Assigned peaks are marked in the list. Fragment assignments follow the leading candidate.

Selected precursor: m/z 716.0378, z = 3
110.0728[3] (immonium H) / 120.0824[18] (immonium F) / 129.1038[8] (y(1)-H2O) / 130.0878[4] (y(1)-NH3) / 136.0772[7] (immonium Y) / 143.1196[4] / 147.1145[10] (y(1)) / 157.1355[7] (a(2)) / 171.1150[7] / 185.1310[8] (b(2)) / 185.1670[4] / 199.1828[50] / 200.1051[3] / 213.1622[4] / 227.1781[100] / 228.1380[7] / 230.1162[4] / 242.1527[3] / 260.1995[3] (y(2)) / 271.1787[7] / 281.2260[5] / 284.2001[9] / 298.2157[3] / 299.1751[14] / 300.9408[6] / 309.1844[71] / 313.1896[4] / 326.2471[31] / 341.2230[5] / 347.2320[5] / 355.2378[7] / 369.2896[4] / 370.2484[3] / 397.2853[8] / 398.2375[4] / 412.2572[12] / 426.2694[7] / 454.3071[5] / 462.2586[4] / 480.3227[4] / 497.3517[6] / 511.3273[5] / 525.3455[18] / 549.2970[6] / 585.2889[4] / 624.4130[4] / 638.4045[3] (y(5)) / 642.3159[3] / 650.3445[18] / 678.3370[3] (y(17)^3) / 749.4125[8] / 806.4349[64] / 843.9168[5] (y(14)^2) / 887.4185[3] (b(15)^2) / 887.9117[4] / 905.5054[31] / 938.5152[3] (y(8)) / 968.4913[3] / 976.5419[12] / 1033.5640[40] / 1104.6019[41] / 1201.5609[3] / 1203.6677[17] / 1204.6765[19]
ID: IAFQHVDFSYDGQHQILK (90%)
Chemical formula: C99H144N26O28; Calculated mass: 2145.0643 Da; Precursor error: +12.7 ppm; Intensity explained: 11%; Bonds covered: 8 of 17; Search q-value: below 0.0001; Residues the ladder does not order: F3-Q4, H5-Y10, D11-Q13, H14-Q15
Probable second peptide in the scan: LLVAGAVGVTSDTVK, charge 2, m/z 715.42; its peaks: b(2) 227.1781, b(3) 326.2471, y(3) 347.2320, b(4) 397.2853, b(5) 454.3071, y(4) 462.2586, b(6) 525.3455, y(5) 549.2970, b(7) 624.4130, y(6) 650.3445, y(7) 749.4125, y(8) 806.4349, y(9) 905.5054, y(10) 976.5419, y(11) 1033.5640, y(12) 1104.6019, y(13) 1203.6677

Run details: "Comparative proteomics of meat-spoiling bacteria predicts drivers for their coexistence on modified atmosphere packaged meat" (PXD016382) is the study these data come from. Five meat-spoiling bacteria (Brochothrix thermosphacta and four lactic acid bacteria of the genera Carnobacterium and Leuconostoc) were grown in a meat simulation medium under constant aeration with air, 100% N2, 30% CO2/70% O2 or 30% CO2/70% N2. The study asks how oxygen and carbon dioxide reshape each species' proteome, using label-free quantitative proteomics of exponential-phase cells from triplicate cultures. Sample details: material: bacterial cells; medium: meat simulation medium; time: exponential growth phase. The digestion used trypsin. Instrument: Q Exactive HF-X, HCD.